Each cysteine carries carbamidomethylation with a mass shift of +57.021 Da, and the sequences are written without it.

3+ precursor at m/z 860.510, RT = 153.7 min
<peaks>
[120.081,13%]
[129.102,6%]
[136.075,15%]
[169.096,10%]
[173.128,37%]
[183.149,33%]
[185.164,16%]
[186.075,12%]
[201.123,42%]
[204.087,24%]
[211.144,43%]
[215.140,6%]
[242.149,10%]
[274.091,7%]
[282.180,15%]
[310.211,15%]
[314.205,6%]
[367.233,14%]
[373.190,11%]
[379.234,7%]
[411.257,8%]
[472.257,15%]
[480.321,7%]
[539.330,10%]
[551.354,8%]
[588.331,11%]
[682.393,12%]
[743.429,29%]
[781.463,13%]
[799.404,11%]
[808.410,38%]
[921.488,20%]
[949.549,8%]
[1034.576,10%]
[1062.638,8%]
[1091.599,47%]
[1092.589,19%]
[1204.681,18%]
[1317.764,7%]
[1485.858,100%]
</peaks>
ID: SILPLVGIAMVPALLGLIGYHLYR, 90%
Modified residues: none
Calculated mass: 2578.5073 Da
Observed mass: 2578.508 Da
Order not shown by the fragments: S1-I2, L5-V11, P12-A13, G19-Y20, H21-R24
Assigned peaks:
y4: 588.331
y6: 808.410
y7: 921.488
y8: 1034.576
y9: 1091.599
y10: 1204.681
y11: 1317.764
y13: 1485.858
y13(2+): 743.429
b2: 201.123
b3: 314.205
b4: 411.257
a2: 173.128
int. PA: 169.096
int. LP-CO: 183.149
int. LP: 211.144
int. GIA: 242.149
int. PAL: 282.180
int. PLV: 310.211
int. PLVG: 367.233
int. GIAM: 373.190
int. PLVGIA: 551.354
imm Y: 136.075

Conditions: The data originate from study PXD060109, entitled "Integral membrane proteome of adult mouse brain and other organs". Source species: Mus musculus. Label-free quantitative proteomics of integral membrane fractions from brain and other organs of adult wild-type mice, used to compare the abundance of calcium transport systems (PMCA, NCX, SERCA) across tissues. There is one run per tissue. The sample: genotype: wild type; material: intestine; extract: integral membrane fraction (carbonate-extracted); time: adult. The digestion used trypsin.